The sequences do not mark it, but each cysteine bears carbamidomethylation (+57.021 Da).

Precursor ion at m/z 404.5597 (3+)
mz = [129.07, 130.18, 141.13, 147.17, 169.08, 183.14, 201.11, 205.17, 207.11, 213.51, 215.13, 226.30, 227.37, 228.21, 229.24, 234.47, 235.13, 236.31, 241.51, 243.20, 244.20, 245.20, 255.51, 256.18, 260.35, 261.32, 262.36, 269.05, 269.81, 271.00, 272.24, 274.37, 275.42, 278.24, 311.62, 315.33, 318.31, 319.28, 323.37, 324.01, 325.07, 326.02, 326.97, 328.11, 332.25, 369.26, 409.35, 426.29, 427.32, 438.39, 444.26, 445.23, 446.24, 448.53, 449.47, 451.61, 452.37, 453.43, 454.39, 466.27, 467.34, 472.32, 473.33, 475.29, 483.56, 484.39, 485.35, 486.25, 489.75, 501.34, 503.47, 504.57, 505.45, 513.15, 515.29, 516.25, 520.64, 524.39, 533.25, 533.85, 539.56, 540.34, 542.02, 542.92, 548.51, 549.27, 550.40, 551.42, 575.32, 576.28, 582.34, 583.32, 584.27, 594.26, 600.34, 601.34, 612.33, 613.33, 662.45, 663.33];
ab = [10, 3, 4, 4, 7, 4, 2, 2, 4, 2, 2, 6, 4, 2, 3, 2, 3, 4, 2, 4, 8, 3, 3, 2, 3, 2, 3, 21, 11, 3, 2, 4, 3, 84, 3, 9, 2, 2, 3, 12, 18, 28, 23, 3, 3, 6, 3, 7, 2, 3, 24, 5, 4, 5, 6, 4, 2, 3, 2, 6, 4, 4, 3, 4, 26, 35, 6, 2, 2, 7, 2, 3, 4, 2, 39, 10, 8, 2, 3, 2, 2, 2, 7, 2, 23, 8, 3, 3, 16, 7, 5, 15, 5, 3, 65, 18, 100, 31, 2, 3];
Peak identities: {"147.17": "y(1)+", "244.20": "y(2)+", "315.33": "y(3)+", "444.26": "y(4)+", "515.29": "y(5)+", "612.33": "y(6)+", "501.34": "b(4)+", "600.34": "b(5)+", "583.32": "b(5)-NH3+", "129.07": "y(1)-H2O+ or b(2)++", "445.23": "y(4)+ iso1", "516.25": "y(5)+ iso1", "584.27": "b(5)-NH3+ iso1", "601.34": "b(5)+ iso1", "613.33": "y(6)+ iso1"}
Leading candidate: KKDEVPAEAPK
Match confidence: 99%
Lower-ranked matches: -
Modifications: none
Molecular formula: C53H90N14O18
Mass error: +1.3 ppm
Cleavages seen: 7 of 10
Protein: Translation initiation factor IF-2 (infB, Q6MMS6)
Protein positions: 99-109
Species: Bdellovibrio bacteriovorus
Residues whose order the peaks leave open: K1-E4

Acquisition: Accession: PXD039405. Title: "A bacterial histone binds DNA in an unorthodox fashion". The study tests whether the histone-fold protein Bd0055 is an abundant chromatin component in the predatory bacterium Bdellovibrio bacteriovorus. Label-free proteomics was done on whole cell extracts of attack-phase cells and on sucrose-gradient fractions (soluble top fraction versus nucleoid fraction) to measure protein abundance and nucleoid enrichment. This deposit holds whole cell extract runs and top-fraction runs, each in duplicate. Experimental condition: organism: Bdellovibrio bacteriovorus; material: cells; extract: sucrose gradient top fraction (soluble cytosolic proteins); method: LTQ Orbitrap Velos, CID, 120 min stepped gradient. Proteins were digested with trypsin. Which fragmentation method? CID. Fragment tolerance: 0.5 m/z.